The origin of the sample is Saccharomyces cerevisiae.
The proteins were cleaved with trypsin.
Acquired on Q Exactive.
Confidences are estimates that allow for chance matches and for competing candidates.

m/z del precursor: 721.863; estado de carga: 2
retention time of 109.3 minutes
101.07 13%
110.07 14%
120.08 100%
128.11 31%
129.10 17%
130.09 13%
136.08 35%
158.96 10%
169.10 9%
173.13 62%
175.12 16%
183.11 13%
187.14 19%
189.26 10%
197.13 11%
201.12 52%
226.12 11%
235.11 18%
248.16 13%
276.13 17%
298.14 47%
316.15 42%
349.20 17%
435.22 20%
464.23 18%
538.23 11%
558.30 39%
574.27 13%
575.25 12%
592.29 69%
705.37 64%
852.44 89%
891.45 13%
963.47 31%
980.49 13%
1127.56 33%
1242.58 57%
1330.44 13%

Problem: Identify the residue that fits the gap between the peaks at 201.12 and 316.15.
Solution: The step is 115.03; aspartate (D) has residue mass 115.03 and matches it.

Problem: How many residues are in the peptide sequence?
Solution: 12 residues.

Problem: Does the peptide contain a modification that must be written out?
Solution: Modifications to report: none.

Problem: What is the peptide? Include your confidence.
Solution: VTDFQFIQDTTK, probability 99%

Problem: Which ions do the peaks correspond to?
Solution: 101.07 is imm(Q) | 120.08 is imm(F) | 129.10 is y_1-H2O+ | 130.09 is y_1-NH3+ | 173.13 is a_2+ | 183.11 is b_2-H2O+ | 201.12 is b_2+ | 248.16 is y_2+ | 276.13 is int(FQ) | 298.14 is b_3-H2O+ | 316.15 is b_3+ | 349.20 is y_3+ | 464.23 is y_4+ | 538.23 is int(DFQF) | 574.27 is y_5-H2O+ | 575.25 is y_5-NH3+ | 592.29 is y_5+ | 705.37 is y_6+ | 852.44 is y_7+ | 963.47 is y_8-NH3+ | 980.49 is y_8+ | 1127.56 is y_9+ | 1242.58 is y_10+

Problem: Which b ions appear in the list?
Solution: b2 and b3.

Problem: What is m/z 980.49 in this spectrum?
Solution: At m/z 980.49: y_8+, corresponding to the last 8 residues (QFIQDTTK), charge 1+.

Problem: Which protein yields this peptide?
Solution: Protein SBE22 (SBE22, P38814), residues 424 to 435.

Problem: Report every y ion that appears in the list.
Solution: y2, y3, y4, y5, y6, y7, y8, y9 and y10.